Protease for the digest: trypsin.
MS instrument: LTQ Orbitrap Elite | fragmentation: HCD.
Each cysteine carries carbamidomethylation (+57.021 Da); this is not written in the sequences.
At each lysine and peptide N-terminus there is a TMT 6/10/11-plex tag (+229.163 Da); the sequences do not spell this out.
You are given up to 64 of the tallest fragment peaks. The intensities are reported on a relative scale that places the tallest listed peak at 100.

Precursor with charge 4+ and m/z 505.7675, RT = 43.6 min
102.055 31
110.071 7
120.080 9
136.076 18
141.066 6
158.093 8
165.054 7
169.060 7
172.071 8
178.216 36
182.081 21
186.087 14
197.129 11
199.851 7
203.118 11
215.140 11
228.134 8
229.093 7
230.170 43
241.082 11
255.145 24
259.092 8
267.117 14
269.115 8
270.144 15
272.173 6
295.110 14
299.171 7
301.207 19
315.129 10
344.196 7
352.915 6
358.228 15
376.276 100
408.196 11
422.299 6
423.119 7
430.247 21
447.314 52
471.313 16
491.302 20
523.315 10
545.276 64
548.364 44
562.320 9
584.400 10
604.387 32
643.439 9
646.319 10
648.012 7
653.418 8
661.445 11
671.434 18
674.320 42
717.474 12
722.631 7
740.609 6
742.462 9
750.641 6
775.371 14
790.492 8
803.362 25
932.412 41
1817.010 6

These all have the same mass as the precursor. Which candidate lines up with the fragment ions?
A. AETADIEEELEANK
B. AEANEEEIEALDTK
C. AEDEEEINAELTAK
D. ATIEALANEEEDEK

Answer: C, AEDEEEINAELTAK. How many b and y ions does each candidate match? 3 for A, 3 for B, 11 for C and 2 for D.

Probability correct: 99%
Peak assignments:
y1 376.276
y2 447.314
y3 548.364
y4 661.445
y5 790.492
b1 301.207
b2 430.247
b3 545.276
b4 674.320
b5 803.362
b6 932.412
y4-H2O 643.439
a5 775.371
internal-NA-CO 158.093
internal-NA 186.087
internal-LT-H2O 197.129
internal-LT 215.140
internal-IN 228.134
internal-EE-H2O 241.082
internal-EE 259.092
internal-INA 299.171
internal-NAE 315.129
imm(E) 102.055
cleaved tag 230.170